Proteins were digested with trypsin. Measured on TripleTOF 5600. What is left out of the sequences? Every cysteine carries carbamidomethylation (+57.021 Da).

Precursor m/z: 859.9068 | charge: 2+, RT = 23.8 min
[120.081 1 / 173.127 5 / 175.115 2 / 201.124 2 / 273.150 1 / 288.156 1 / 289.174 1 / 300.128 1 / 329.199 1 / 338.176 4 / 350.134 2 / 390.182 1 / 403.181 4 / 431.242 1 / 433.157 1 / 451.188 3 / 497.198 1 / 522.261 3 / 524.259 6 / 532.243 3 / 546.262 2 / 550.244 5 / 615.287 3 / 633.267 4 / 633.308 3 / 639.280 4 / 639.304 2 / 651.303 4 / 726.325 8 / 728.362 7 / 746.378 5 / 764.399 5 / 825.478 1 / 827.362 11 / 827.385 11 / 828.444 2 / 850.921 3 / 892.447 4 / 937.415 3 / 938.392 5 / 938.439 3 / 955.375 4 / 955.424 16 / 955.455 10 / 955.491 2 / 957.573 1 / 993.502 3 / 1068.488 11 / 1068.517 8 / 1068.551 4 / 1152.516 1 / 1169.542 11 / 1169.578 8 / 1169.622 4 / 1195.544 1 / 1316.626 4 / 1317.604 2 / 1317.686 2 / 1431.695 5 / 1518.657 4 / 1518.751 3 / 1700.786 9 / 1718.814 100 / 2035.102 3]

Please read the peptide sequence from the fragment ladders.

A precursor at m/z 859.9068 with charge 2+ means a neutral mass of 1717.799 Da.

y ions in order from the C-terminus, measured from water plus a proton (19.018):
y(n) 524.259: +505.241 = a gap, left open
y(n) 639.280: +115.021 = D
y(n) 726.325: +87.045 = S
y(n) 827.362: +101.037 = T
y(n) 955.424: +128.062 = Q
y(n) 1068.517: +113.093 = L/I
y(n) 1316.626: +248.109 = a gap that fits F + T (order open)
Intact peptide (MH+) less the final y ion: 402.18 = a gap, left open

Stepping through the b ions from the N-terminus, beginning from a proton (1.007):
b2 201.124: +200.117 = a gap that fits L/I + S, or T + V (order open)
b3 288.156: +87.032 = S
b4 403.181: +115.025 = D
b5 550.244: +147.063 = F
b6 651.303: +101.059 = T
b8 892.447: +241.144 = a gap that fits L/I + Q (order open)
b9 993.502: +101.055 = T
b11 1195.544: +202.042 = a gap that fits D + S (order open)
MH+ minus water minus the last b ion: 505.25 = a gap, left open

Combined: [gap 200.117]SDFTLQTSD[gap 505.241]. These steps give only the mass of each gap. L is written for L/I.

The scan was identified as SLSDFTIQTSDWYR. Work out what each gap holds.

200.117 = SL (calculated 200.116)
505.241 = WYR (calculated 505.244)
The peptide's calculated mass is 1717.795 Da.

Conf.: 99%
Ions assigned: imm F = 120.081, a2 = 173.127, b2 = 201.124, b3 = 288.156, internal SDF = 350.134, b4 = 403.181, y3 = 524.259, b5-H2O = 532.243, b5 = 550.244, y4 = 639.280, b6 = 651.303, y5 = 726.325, b7-H2O = 746.378, y6 = 827.362, b8 = 892.447, y7-H2O = 937.415, y7-NH3 = 938.392, y7 = 955.424, b9 = 993.502, y8 = 1068.517, y9-NH3 = 1152.516, y9 = 1169.542, b11 = 1195.544, y10 = 1316.626, y12 = 1518.657